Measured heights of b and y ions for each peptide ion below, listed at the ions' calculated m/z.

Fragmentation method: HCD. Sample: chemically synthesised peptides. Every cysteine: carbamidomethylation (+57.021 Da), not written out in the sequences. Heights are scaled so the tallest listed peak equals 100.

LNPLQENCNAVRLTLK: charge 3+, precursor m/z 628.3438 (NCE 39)
147.113 : 97 = y1; 228.134 : 100 = b2
260.197 : 46 = y2; 325.187 : 14 = b3
361.245 : 18 = y3; 474.329 : 10 = y4
537.808 : 7 = y9^2; 594.830 : 25 = y10^2
630.430 : 42 = y5; 659.351 : 26 = y11^2
723.380 : 26 = y12^2; 729.498 : 43 = y6
779.922 : 15 = y13^2; 800.535 : 36 = y7
828.448 : 19 = y14^2; 914.578 : 48 = y8
1074.609 : 41 = y9; 1188.652 : 61 = y10
1317.694 : 58 = y11; 1445.753 : 25 = y12

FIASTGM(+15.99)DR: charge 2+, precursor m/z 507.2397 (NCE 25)
175.119 : 1 = y1; 261.160 : 43 = b2
290.146 : 1 = y2; 298.129 : 1 = y5^2
332.197 : 10 = b3; 341.645 : 1 = y6^2
377.163 : 2 = y7^2; 419.229 : 2 = b4
433.705 : 2 = y8^2; 437.181 : 1 = y3
494.203 : 8 = y4; 520.277 : 1 = b5
595.250 : 9 = y5; 682.282 : 24 = y6
753.320 : 100 = y7; 839.360 : 1 = b8
866.404 : 3 = y8

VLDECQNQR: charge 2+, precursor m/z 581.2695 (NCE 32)
175.119 : 6 = y1; 213.160 : 20 = b2
303.178 : 5 = y2; 328.187 : 9 = b3
353.158 : 3 = y5^2; 417.220 : 10 = y3
417.680 : 1 = y6^2; 457.229 : 1 = b4
475.193 : 2 = y7^2; 531.735 : 6 = y8^2
545.279 : 11 = y4; 617.260 : 1 = b5
705.310 : 25 = y5; 745.319 : 1 = b6
834.352 : 25 = y6; 859.361 : 1 = b7
949.379 : 100 = y7; 987.420 : 1 = b8
1062.463 : 12 = y8

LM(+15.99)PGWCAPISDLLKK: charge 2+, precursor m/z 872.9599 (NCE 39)
147.113 : 43 = y1; 261.127 : 44 = b2
275.208 : 54 = y2; 358.180 : 18 = b3
388.292 : 29 = y3; 501.376 : 32 = y4
616.403 : 15 = y5; 703.435 : 33 = y6
742.900 : 12 = y13^2; 816.519 : 8 = y7
913.572 : 100 = y8; 984.609 : 33 = y9
1144.639 : 34 = y10; 1330.719 : 10 = y11
1387.740 : 10 = y12; 1484.793 : 21 = y13

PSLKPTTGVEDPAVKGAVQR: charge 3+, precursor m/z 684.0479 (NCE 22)
175.119 : 3 = y1; 185.092 : 5 = b2
298.176 : 10 = b3; 426.271 : 19 = b4
463.283 : 100 = y9^2; 520.796 : 11 = y10^2
530.305 : 10 = y5; 563.293 : 5 = b11^2
585.317 : 7 = y11^2; 647.338 : 3 = b13^2
658.399 : 7 = y6; 696.872 : 5 = b14^2
760.920 : 5 = b15^2; 812.936 : 76 = y16^2
876.984 : 4 = y17^2; 925.558 : 5 = y9
1010.552 : 5 = b10; 1125.579 : 30 = b11

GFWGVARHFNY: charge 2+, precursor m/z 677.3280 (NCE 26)
182.081 : 5 = y1; 205.097 : 7 = b2
296.124 : 16 = y2; 391.176 : 8 = b3
443.193 : 8 = y3; 448.198 : 23 = b4
453.733 : 3 = y7^2; 456.235 : 13 = b8^2
482.243 : 12 = y8^2; 529.770 : 31 = b9^2
547.266 : 6 = b5; 575.283 : 100 = y9^2
580.251 : 10 = y4; 586.791 : 79 = b10^2
618.303 : 3 = b6; 648.817 : 11 = y10^2
736.353 : 15 = y5; 774.405 : 16 = b7
807.390 : 55 = y6; 906.458 : 19 = y7
911.464 : 29 = b8; 963.480 : 91 = y8
1058.532 : 21 = b9; 1149.559 : 26 = y9

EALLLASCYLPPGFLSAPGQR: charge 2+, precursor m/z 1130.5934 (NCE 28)
175.119 : 2 = y1; 201.087 : 3 = b2
314.171 : 12 = b3; 427.255 : 12 = b4
457.252 : 25 = y4; 528.289 : 6 = y5
540.339 : 7 = b5; 563.804 : 3 = y11^2
611.376 : 8 = b6; 615.321 : 7 = y6
698.408 : 4 = b7; 728.405 : 3 = y7
858.439 : 3 = b8; 875.473 : 2 = y8
932.495 : 4 = y9; 1021.502 : 12 = b9
1029.548 : 5 = y10; 1030.553 : 7 = y19^2
1126.600 : 100 = y11; 1134.586 : 7 = b10
1239.684 : 10 = y12; 1402.748 : 5 = y13
1562.778 : 3 = y14; 1649.810 : 4 = y15
1720.848 : 4 = y16

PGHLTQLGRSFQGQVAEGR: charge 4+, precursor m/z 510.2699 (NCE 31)
155.081 : 6 = b2; 175.119 : 8 = y1
216.614 : 5 = y4^2; 232.140 : 27 = y2
253.640 : 6 = b5^2; 266.148 : 8 = y5^2
292.140 : 12 = b3; 317.669 : 6 = b6^2
361.183 : 29 = y3; 405.224 : 9 = b4
432.220 : 100 = y4; 441.570 : 16 = b12^3
460.577 : 18 = b13^3; 496.251 : 4 = y9^2
503.264 : 5 = b14^3; 506.272 : 11 = b5
524.288 : 4 = b10^2; 531.289 : 59 = y5
536.286 : 4 = b15^3; 597.823 : 13 = b11^2
617.818 : 4 = y11^2; 634.331 : 13 = b6
646.329 : 17 = y12^2; 659.347 : 7 = y6
661.852 : 22 = b12^2; 690.363 : 31 = b13^2
702.871 : 11 = y13^2; 716.369 : 13 = y7
754.392 : 43 = b14^2

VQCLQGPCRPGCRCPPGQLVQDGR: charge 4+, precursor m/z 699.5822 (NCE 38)
175.119 : 16 = y1; 228.134 : 33 = b2
232.140 : 100 = y2; 238.117 : 3 = y4^2
347.167 : 6 = y3; 388.165 : 9 = b3
475.226 : 6 = y4; 533.786 : 7 = y10^2
574.294 : 10 = y5; 687.378 : 4 = y6
704.000 : 5 = y18^3; 723.007 : 21 = y19^3
765.693 : 10 = y20^3; 803.388 : 12 = y21^3
848.904 : 22 = y15^2; 856.732 : 25 = y22^3
899.418 : 9 = y23^3; 969.511 : 11 = y9
1066.564 : 19 = y10; 1225.077 : 7 = b21^2

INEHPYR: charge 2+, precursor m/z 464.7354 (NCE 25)
175.119 : 8 = y1; 228.134 : 28 = b2
286.651 : 22 = y4^2; 338.182 : 3 = y2
351.172 : 21 = y5^2; 357.177 : 12 = b3
408.193 : 88 = y6^2; 435.235 : 100 = y3
494.236 : 28 = b4; 572.294 : 50 = y4
701.337 : 43 = y5; 754.352 : 2 = b6
815.379 : 27 = y6

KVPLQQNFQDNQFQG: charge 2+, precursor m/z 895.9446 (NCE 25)
204.098 : 77 = y2; 228.171 : 100 = b2
351.166 : 72 = y3; 566.366 : 27 = b5
656.836 : 29 = b11^2; 720.865 : 99 = b12^2
794.399 : 86 = b13^2; 808.468 : 27 = b7
858.429 : 37 = b14^2; 955.536 : 28 = b8
1083.595 : 39 = b9; 1198.621 : 45 = b10